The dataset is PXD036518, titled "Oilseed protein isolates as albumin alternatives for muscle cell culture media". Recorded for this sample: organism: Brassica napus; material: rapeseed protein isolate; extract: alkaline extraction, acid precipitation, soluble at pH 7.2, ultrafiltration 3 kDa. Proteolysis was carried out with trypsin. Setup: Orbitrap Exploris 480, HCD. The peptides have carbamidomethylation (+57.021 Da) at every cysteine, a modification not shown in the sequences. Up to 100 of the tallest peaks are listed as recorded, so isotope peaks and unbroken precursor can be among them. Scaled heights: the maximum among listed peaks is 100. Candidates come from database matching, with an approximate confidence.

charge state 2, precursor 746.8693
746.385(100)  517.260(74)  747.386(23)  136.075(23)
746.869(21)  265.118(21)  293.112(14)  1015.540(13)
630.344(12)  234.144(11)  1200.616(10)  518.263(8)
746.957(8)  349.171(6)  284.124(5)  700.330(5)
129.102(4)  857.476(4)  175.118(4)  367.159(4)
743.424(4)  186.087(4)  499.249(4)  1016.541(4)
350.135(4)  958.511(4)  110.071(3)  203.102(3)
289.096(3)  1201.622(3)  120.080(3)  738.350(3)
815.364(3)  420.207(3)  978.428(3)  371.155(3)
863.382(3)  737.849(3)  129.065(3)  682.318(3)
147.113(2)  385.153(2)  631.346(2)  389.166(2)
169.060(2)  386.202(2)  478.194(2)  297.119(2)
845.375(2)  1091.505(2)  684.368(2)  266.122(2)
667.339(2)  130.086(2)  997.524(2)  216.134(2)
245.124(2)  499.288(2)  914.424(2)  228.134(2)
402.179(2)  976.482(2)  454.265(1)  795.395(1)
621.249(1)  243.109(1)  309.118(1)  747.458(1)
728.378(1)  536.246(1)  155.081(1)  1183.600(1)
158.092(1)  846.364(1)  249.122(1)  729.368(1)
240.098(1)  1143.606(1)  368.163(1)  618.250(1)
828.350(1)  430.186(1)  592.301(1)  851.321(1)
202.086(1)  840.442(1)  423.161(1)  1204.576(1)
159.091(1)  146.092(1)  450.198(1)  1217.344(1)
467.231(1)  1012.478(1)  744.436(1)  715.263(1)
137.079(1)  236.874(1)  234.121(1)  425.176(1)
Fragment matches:
- y1 +K, 147.113
- y2 +S, 234.144
- y3 +D, 349.171
- y4 +A, 420.207
- y5 +P, 517.260
- y6 +L, 630.344
- y7 +L, 743.424
- y8 +N, 857.476
- y9 +T, 958.511
- y10 +G, 1015.540
- y11 +Q, 1143.606
- y12 +G, 1200.616
- b2 +YE, 293.112
- b3 +G, 350.135
- b4 +Q, 478.194
- b8, 863.382
- b9 +L, 976.482
- y1-H2O, 129.102
- y1-NH3, 130.086
- y2-H2O, 216.134
- y5-H2O, 499.249
- y8-NH3, 840.442
- y10-H2O, 997.524
- y12-NH3, 1183.600
- y12-NH3^2, 592.301
- b6-H2O, 618.250
- b8-H2O, 845.375
- b8-NH3, 846.364
- a2, 265.118
- a4, 450.198
- parent-H2O^2, 737.849
- parent-NH3^2, 738.350
- parent^2, 746.869
- int(GQ-CO), 158.092
- int(GQ), 186.087
- int(NL), 228.134
- int(GQG), 243.109
- int(PAD), 284.124
- int(PADS), 371.155
- int(GTNL), 386.202
- imm(Y), 136.075
- imm(Y)+i, 137.079
- a2+i, 266.122
- y5+i, 518.263
- y6+i, 631.346
- y10+i, 1016.541
- y12+i, 1201.622
Putative peptide: YEGQGTNLLPADSK
Match confidence: confident, 99%
Runners-up: none in contention
Modifications: none
Formula: C64H101N17O24
Calculated monoisotopic mass: 1491.7205 Da
Explained intensity: 57%
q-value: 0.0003
Observed mass: 1491.724 Da
Order not fixed by the main ion series: Y1-E2
Another precursor seems to contribute: QCLIYDGPDANAR [z=2] - y1 175.118, b2 289.096, b3 402.179, y8 815.364, y9 978.428, y10 1091.505